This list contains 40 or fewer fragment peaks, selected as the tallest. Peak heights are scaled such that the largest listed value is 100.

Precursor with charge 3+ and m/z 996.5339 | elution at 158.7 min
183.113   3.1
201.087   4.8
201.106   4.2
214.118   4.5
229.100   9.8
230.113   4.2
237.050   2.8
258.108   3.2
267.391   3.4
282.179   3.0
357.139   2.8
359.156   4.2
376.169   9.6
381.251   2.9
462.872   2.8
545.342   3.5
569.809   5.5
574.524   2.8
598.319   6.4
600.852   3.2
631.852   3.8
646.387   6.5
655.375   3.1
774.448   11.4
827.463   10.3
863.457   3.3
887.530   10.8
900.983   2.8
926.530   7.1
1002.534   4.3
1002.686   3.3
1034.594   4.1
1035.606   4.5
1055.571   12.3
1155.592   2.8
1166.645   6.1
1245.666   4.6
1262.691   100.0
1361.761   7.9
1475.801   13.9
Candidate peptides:
#1 ATSGTKPAIVETGAEVNVPMFIQTGSIIR [90%]
Modified residues: none | Mass error: +0.0 ppm | Protein match: Elongation factor P (efp, Q8KG11) | Taxon: Chlorobaculum tepidum | Observed mass: 2986.580 Da | Order taken from the database: A1-I9, T12-V16, P19-M20, G25-R29
Fragment ions:
183.113   3.1 = ?
201.087   4.8 = int AE
201.106   4.2 = int PM-CO
214.118   4.5 = int VN
229.100   9.8 = int PM
230.113   4.2 = int QT
237.050   2.8 = ?
258.108   3.2 = int GAE
267.391   3.4 = ?
282.179   3.0 = int PAI
357.139   2.8 = ?
359.156   4.2 = int ETGA
376.169   9.6 = int PMF
381.251   2.9 = int PAIV
462.872   2.8 = ?
545.342   3.5 = y5
569.809   5.5 = b12-H2O++
574.524   2.8 = ?
598.319   6.4 = b13-H2O++
600.852   3.2 = ?
631.852   3.8 = y11++
646.387   6.5 = y6
655.375   3.1 = ?
774.448   11.4 = y7
827.463   10.3 = b9
863.457   3.3 = b18++
887.530   10.8 = y8
900.983   2.8 = ?
926.530   7.1 = b10
1002.534   4.3 = ?
1002.686   3.3 = ?
1034.594   4.1 = y9
1035.606   4.5 = y9 iso1
1055.571   12.3 = b11
1155.592   2.8 = ?
1166.645   6.1 = ?
1245.666   4.6 = y11-NH3
1262.691   100.0 = y11
1361.761   7.9 = y12
1475.801   13.9 = y13

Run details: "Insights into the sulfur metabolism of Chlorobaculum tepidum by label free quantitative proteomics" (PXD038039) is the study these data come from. Organism of origin: Chlorobaculum tepidum TLS. Proteins were proteolysed with trypsin. For these spectra the fragmentation method was HCD.